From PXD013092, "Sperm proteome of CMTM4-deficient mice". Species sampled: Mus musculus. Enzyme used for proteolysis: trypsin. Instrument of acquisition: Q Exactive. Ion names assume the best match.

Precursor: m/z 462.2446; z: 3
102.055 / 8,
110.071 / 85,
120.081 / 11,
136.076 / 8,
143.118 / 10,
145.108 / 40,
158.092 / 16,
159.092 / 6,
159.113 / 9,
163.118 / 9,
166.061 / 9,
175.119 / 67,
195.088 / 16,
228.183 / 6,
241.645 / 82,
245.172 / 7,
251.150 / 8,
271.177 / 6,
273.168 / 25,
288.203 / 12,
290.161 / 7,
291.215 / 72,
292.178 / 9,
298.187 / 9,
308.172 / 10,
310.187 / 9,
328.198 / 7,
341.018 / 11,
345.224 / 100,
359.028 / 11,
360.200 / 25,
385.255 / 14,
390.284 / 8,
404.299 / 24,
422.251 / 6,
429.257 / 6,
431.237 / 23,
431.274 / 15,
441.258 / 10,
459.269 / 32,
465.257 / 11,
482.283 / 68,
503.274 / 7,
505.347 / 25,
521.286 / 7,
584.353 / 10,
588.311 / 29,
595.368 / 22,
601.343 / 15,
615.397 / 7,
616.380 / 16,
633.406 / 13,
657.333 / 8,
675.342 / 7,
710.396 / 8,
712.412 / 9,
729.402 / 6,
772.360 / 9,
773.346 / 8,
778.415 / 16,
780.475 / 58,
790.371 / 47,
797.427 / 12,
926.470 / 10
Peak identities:
175.119	y(1) +R
288.203	y(2) +L
345.224	y(3) +G
482.283	y(4) +H
241.645	y(4)++
595.368	y(5) +I
298.187	y(5)++
710.396	y(6) +D
797.427	y(7) +S
926.470	y(8) +E
273.168	b(1) +(+144.10)-Q
360.200	b(2) +S
459.269	b(3) +V
588.311	b(4) +E
675.342	b(5) +S
790.371	b(6) +D
158.092	y(1)-NH3
271.177	y(2)-NH3
328.198	y(3)-NH3
465.257	y(4)-NH3
441.258	b(3)-H2O
657.333	b(5)-H2O
772.360	b(6)-H2O
773.346	b(6)-NH3
245.172	a(1)
431.274	a(3)
195.088	int(HG)
251.150	int(IH)
308.172	int(IHG)
102.055	E immonium
110.071	H immonium
145.108	intact tag
Ranked matches:
  (+144.10)-QSVESDIHGLR [90%]
Molecular formula: C55[13C]3H97N18[15N]O20
Calculated mass: 1383.7228 Da
Error: -7.8 ppm
Explained intensity: 64%
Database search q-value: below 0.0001
Source protein: Keratin, type I cytoskeletal 18 (Krt18, P05784)
Taxon: Mus musculus
Neutral mass: 1383.712 Da
Order not shown by the fragments: none